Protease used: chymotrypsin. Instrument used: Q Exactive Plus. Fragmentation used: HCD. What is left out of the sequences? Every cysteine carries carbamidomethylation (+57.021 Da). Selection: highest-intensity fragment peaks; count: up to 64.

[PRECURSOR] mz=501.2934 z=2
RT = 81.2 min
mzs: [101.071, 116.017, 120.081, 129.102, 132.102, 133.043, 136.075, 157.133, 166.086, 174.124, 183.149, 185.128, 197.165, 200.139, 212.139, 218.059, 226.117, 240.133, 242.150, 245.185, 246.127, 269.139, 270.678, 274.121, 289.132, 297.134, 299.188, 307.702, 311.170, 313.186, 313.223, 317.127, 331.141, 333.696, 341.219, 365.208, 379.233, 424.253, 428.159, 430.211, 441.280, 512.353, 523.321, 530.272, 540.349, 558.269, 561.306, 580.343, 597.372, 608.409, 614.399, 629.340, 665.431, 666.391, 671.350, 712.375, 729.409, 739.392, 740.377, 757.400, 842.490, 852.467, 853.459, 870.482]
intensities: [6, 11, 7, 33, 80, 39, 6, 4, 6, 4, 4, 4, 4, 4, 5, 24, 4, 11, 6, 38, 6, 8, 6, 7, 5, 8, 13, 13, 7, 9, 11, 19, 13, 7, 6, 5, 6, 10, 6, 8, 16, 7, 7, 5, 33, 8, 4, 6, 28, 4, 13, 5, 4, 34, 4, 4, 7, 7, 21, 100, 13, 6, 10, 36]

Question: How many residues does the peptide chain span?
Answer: 9 residues.

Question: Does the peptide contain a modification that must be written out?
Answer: None to report.

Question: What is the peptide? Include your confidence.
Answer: KALQVGCLL 99%

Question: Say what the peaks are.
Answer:
- y1, 132.102
- y2, 245.185
- y5, 561.306
- b2, 200.139
- b3, 313.223
- b4, 441.280
- b5, 540.349
- b5²⁺, 270.678
- b6, 597.372
- b6²⁺, 299.188
- b7, 757.400
- b8, 870.482
- b4-NH3, 424.253
- b4-H2O²⁺, 212.139
- b5-NH3, 523.321
- b6-NH3, 580.343
- b7-H2O, 739.392
- b7-NH3, 740.377
- b8-H2O, 852.467
- b8-NH3, 853.459
- a5, 512.353
- a7, 729.409
- a8, 842.490
- internal-AL-CO, 157.133
- internal-AL, 185.128
- internal-GC, 218.059
- internal-LQ, 242.150
- internal-CL-CO, 246.127
- internal-CL, 274.121
- internal-ALQ, 313.186
- internal-VGC, 317.127
- internal-GCL, 331.141
- internal-LQV, 341.219
- internal-VGCL, 430.211
- immonium Q, 101.071
- immonium C(cam), 133.043

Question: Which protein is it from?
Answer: AP-2 complex subunit alpha-1 (AP2A1, O95782), residues 935 to 943.